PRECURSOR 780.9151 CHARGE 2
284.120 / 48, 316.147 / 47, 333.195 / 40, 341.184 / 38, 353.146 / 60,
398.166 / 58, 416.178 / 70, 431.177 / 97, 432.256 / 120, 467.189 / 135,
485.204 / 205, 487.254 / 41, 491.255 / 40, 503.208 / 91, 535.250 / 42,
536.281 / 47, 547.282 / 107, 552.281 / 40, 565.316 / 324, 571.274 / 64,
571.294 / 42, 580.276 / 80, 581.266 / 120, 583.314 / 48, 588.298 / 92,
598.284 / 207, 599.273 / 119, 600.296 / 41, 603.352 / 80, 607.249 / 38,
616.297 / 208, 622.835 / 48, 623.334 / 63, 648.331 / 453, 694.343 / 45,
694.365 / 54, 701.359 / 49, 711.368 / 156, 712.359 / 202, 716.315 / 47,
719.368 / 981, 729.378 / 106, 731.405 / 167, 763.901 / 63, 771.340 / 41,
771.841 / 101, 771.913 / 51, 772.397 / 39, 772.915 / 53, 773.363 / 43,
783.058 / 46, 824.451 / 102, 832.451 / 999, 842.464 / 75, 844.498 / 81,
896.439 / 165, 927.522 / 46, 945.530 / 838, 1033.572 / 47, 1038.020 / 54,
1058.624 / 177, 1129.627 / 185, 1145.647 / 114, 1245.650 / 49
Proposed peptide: none found
Measured neutral mass: 1559.816 Da

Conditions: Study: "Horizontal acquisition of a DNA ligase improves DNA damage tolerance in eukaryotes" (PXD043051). The sample was obtained from Adineta vaga. Recorded for this sample: material: whole animal soluble protein extract. Proteins were cut into peptides with trypsin. Mass spectrometer: timsTOF Pro.